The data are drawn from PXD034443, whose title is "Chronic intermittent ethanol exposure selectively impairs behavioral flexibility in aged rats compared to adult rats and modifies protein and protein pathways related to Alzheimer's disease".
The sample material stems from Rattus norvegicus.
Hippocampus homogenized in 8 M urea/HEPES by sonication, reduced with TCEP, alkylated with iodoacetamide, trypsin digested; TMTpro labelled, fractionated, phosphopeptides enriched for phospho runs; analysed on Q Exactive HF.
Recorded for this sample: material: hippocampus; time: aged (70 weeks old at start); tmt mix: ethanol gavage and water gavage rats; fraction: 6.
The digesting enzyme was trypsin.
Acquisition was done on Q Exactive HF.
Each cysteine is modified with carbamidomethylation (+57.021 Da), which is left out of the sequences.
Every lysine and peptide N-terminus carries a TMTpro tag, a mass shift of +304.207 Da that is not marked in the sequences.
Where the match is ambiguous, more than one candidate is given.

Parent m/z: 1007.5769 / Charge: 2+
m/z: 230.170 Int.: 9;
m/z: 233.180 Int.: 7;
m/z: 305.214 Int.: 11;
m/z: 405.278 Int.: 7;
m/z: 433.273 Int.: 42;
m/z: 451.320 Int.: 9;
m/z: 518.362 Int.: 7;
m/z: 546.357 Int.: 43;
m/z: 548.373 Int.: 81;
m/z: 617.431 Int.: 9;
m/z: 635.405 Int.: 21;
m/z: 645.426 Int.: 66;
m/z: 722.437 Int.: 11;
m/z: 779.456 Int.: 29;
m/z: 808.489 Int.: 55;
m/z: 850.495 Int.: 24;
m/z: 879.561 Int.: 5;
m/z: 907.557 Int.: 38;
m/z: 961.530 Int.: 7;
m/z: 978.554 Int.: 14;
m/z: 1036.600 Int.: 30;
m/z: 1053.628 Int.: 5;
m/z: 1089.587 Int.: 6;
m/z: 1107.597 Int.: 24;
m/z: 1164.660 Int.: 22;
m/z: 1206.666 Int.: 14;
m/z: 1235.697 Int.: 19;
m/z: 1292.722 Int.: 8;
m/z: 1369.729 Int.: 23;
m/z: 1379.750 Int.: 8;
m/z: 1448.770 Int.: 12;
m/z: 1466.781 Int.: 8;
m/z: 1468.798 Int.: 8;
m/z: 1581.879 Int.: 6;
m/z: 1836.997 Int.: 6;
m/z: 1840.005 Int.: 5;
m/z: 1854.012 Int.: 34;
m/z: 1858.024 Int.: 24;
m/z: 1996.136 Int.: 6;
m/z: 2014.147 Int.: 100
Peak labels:
451.32 y1
548.37 y2
635.41 y3
722.44 y4
779.46 y5
850.50 y6
978.55 y7
1107.60 y8
1206.67 y9
1369.73 y10
1468.80 y11
1581.88 y12
433.27 b1
546.36 b2
645.43 b3
808.49 b4
907.56 b5
1036.60 b6
1164.66 b7
1235.70 b8
1292.72 b9
1379.75 b10
1466.78 b11
961.53 y7-NH3
1089.59 y8-H2O
1448.77 b11-H2O
405.28 a1
518.36 a2
617.43 a3
879.56 a5
2014.15 prec
305.21 whole tag
Plausible peptides: {"QLVYVEQAGSSPK": 0.99}
PTMs: only the fixed ones
Chemical formula: C78[13C]14H150N18[15N]4O27
Mass error: +0.0 ppm
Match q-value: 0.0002
Source protein: Rho GTPase-activating protein 39 (Arhgap39, A6HSD4)
Taxon: Rattus norvegicus
Residues whose order the peaks leave open: none